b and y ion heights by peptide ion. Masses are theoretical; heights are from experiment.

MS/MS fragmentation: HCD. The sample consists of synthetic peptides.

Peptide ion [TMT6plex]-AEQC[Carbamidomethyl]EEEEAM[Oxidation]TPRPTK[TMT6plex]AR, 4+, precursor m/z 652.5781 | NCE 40
175.119 <30%> [y1]
246.156 <2%> [y2]
301.207 <31%> [b1]
302.211 <5%> [y3^2+]
352.228 <20%> [y7^3+]
385.910 <6%> [y8^3+]
401.261 <9%> [y5^2+]
430.250 <76%> [b2]
458.601 <3%> [y10^3+]
479.311 <2%> [y6^2+]
501.615 <2%> [y11^3+]
527.838 <29%> [y7^2+]
558.308 <100%> [b3]
578.362 <13%> [y8^2+]
651.879 <5%> [y9^2+]
687.398 <11%> [y10^2+]
718.339 <42%> [b4]
751.919 <9%> [y11^2+]
801.514 <10%> [y5]
816.440 <13%> [y12^2+]
847.382 <35%> [b5]
880.962 <9%> [y13^2+]
945.483 <4%> [y14^2+]
976.424 <22%> [b6]
1025.498 <3%> [y15^2+]
1105.467 <11%> [b7]
1234.510 <5%> [b8]

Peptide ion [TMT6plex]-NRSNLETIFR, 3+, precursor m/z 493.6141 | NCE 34
175.119 <76%> [y1]
250.661 <22%> [b2^2+]
294.177 <6%> [b3^2+]
322.187 <20%> [y2]
344.213 <4%> [b1]
351.198 <13%> [b4^2+]
407.740 <7%> [b5^2+]
435.271 <17%> [y3]
472.262 <41%> [b6^2+]
522.785 <100%> [b7^2+]
536.319 <69%> [y4]
568.315 <2%> [y9^2+]
579.327 <71%> [b8^2+]
587.346 <1%> [b3]
652.862 <25%> [b9^2+]
665.362 <39%> [y5]
778.446 <11%> [y6]
892.489 <4%> [y7]
943.516 <2%> [b6]
979.521 <4%> [y8]
1044.564 <5%> [b7]
1157.648 <1%> [b8]

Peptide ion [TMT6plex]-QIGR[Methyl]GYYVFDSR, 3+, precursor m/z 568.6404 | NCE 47
120.081 <26%> [Imm-F]
175.119 <27%> [y1]
262.151 <100%> [y2]
349.729 <1%> [b4^2+]
358.229 <23%> [b1]
377.178 <3%> [y3]
378.240 <2%> [b5^2+]
459.772 <7%> [b6^2+]
471.313 <7%> [b2]
524.246 <5%> [y4]
528.334 <8%> [b3]
541.303 <8%> [b7^2+]
590.837 <1%> [b8^2+]
623.315 <5%> [y5]
721.885 <1%> [b10^2+]
786.378 <3%> [y6]
949.441 <2%> [y7]
1006.463 <3%> [y8]

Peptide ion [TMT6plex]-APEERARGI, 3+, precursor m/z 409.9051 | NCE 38
132.102 <5%> [y1]
189.123 <5%> [y2]
286.685 <10%> [y5^2+]
301.207 <100%> [b1]
345.224 <4%> [y3]
351.206 <41%> [y6^2+]
398.260 <5%> [b2]
406.727 <6%> [b5^2+]
416.262 <18%> [y4]
442.245 <8%> [b6^2+]
464.254 <12%> [y8^2+]
527.303 <43%> [b3]
656.345 <3%> [b4]

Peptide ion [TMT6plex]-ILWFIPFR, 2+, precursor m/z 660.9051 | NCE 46
175.119 <79%> [y1]
322.187 <4%> [y2]
343.254 <79%> [b1]
419.240 <42%> [y3]
456.338 <100%> [b2]
532.324 <10%> [y4]
642.418 <66%> [b3]
679.393 <11%> [y5]
789.486 <30%> [b4]
865.472 <8%> [y6]
902.570 <4%> [b5]
978.556 <13%> [y7]

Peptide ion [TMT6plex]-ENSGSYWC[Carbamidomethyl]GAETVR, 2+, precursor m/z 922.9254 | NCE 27
175.119 <100%> [y1]
274.187 <10%> [y2]
359.213 <95%> [b1]
375.235 <55%> [y3]
473.256 <39%> [b2]
560.288 <29%> [b3]
575.315 <4%> [y5]
617.309 <16%> [b4]
632.336 <20%> [y6]
704.341 <26%> [b5]
792.367 <24%> [y7]
867.405 <44%> [b6]
978.446 <25%> [y8]
1053.484 <31%> [b7]
1141.510 <13%> [y9]
1213.515 <19%> [b8]
1228.542 <9%> [y10]
1270.536 <7%> [b9]
1285.563 <17%> [y11]
1341.573 <13%> [b10]
1372.595 <12%> [y12]
1470.616 <21%> [b11]
1486.638 <20%> [y13]
1571.663 <5%> [b12]
1670.732 <11%> [b13]

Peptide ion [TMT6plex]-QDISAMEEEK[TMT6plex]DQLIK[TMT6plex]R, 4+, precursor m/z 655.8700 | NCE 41
175.119 <76%> [y1]
323.234 <3%> [y3^2+]
358.229 <27%> [b1]
379.776 <3%> [y4^2+]
443.805 <100%> [y5^2+]
453.634 <9%> [y7^3+]
473.256 <94%> [b2]
496.648 <6%> [y8^3+]
501.319 <3%> [y6^2+]
532.377 <12%> [y2]
539.663 <6%> [y9^3+]
582.677 <3%> [y10^3+]
586.340 <24%> [b3]
626.357 <6%> [y11^3+]
645.461 <6%> [y3]
650.036 <3%> [y12^3+]
673.372 <33%> [b4]
679.047 <9%> [y13^3+]
679.948 <6%> [y7^2+]
716.741 <6%> [y14^3+]
744.409 <42%> [b5]
808.990 <9%> [y9^2+]
810.421 <9%> [b10^2+]
816.120 <15%> [b15^3+]
867.935 <30%> [b11^2+]
873.512 <12%> [y10^2+]
875.449 <18%> [b6]
886.604 <15%> [y5]
931.964 <9%> [b12^2+]
939.032 <12%> [y11^2+]
974.551 <15%> [y12^2+]
988.506 <9%> [b13^2+]
1001.630 <6%> [y6]
1004.492 <12%> [b7]
1018.067 <21%> [y13^2+]
1074.609 <6%> [y14^2+]
1132.122 <9%> [y15^2+]
1133.535 <9%> [b8]
1262.577 <6%> [b9]

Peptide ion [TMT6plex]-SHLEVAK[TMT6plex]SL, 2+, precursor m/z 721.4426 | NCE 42
110.071 <34%> [Imm-H]
317.202 <75%> [b1]
348.698 <3%> [b4^2+]
454.261 <100%> [b2]
563.345 <3%> [y8^2+]
567.345 <49%> [b3]
576.392 <34%> [y3]
612.379 <11%> [b7^2+]
647.429 <48%> [y4]
655.895 <4%> [b8^2+]
696.388 <94%> [b4]
746.497 <30%> [y5]
795.456 <37%> [b5]
866.493 <23%> [b6]
875.540 <31%> [y6]
988.624 <19%> [y7]
1125.683 <9%> [y8]

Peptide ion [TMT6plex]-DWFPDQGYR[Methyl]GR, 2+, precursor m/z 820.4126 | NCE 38
175.119 <28%> [y1]
232.140 <12%> [y2]
345.197 <100%> [b1]
375.704 <28%> [y6^2+]
481.744 <16%> [y8^2+]
531.276 <54%> [b2]
555.278 <11%> [y9^2+]
648.318 <52%> [y10^2+]
678.345 <53%> [b3]
704.846 <5%> [b9^2+]
733.357 <25%> [b10^2+]
750.401 <45%> [y6]
890.425 <59%> [b5]
962.480 <18%> [y8]
1295.628 <6%> [y10]
1465.706 <5%> [b10]

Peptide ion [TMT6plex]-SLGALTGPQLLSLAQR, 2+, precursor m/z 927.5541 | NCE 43
175.119 <54%> [y1]
303.178 <10%> [y2]
317.202 <100%> [b1]
374.215 <16%> [y3]
430.286 <33%> [b2]
487.308 <80%> [b3]
513.309 <4%> [y9^2+]
558.345 <87%> [b4]
574.331 <15%> [y5]
592.343 <6%> [y11^2+]
671.429 <45%> [b5]
687.415 <11%> [y6]
772.477 <29%> [b6]
800.499 <6%> [y7]
829.498 <31%> [b7]
928.557 <2%> [y8]
1025.610 <9%> [y9]
1054.609 <13%> [b9]
1082.632 <15%> [y10]
1167.693 <3%> [b10]
1183.679 <12%> [y11]
1280.778 <1%> [b11]
1296.763 <7%> [y12]
1367.801 <3%> [y13]
1424.822 <9%> [y14]
1537.906 <4%> [y15]

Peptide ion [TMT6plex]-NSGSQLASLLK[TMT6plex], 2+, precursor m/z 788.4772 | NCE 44
344.213 <53%> [b1]
376.276 <100%> [y1]
431.245 <27%> [b2]
488.267 <28%> [b3]
489.360 <51%> [y2]
575.299 <55%> [b4]
602.444 <19%> [y3]
689.476 <41%> [y4]
703.357 <91%> [b5]
760.513 <35%> [y5]
816.441 <50%> [b6]
873.597 <15%> [y6]
887.478 <42%> [b7]
974.510 <36%> [b8]
1087.594 <11%> [b9]
1232.741 <5%> [y10]